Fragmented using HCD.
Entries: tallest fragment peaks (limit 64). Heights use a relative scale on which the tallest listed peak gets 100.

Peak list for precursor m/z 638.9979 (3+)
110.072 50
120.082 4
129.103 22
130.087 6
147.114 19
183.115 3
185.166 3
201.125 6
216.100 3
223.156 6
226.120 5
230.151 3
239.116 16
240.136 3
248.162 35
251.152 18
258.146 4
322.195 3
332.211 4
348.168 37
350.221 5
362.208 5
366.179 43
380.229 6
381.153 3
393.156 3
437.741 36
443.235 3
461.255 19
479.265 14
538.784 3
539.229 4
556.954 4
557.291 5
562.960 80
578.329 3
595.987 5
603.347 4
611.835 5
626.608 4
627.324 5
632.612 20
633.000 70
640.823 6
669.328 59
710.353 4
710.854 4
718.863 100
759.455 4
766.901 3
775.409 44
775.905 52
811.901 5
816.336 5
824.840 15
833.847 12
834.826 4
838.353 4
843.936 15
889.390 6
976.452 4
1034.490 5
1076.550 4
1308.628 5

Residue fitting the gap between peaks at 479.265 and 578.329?
The observed gap, 99.064, agrees with the residue mass of valine (V), 99.068.

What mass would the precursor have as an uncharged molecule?
By the relation M = (m/z − 1.00728) × 3, M is 1913.972 Da.

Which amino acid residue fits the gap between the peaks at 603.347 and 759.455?
Gap of 156.108 observed, consistent with residue mass 156.101 for arginine (R).

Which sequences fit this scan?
{"EVHLVGGFSDDRQLSQK": "confident, 99%"}

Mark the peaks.
y1 147.11, y3 362.21, y5 603.35, y6 759.46, y6²⁺ 380.23, y7²⁺ 437.74, y9 1076.55, y9²⁺ 538.78, y11²⁺ 640.82, y12²⁺ 669.33, y13²⁺ 718.86, y14²⁺ 775.41, y15²⁺ 843.94, y15³⁺ 562.96, y16³⁺ 595.99, b3 366.18, b4 479.27, b4²⁺ 240.14, b5 578.33, y1-H2O 129.10, y1-NH3 130.09, y2-NH3 258.15, y13-NH3²⁺ 710.35, y14-NH3²⁺ 766.90, b3-H2O 348.17, b4-H2O 461.26, b15-H2O²⁺ 811.90, a2 201.13, precursor-H2O³⁺ 633.00, internal SQ 216.10, internal HL-CO 223.16, internal HL 251.15, internal VHL 350.22, imm(H) 110.07, imm(F) 120.08, y13-NH3²⁺ 13C 710.85, y14²⁺ 13C 775.91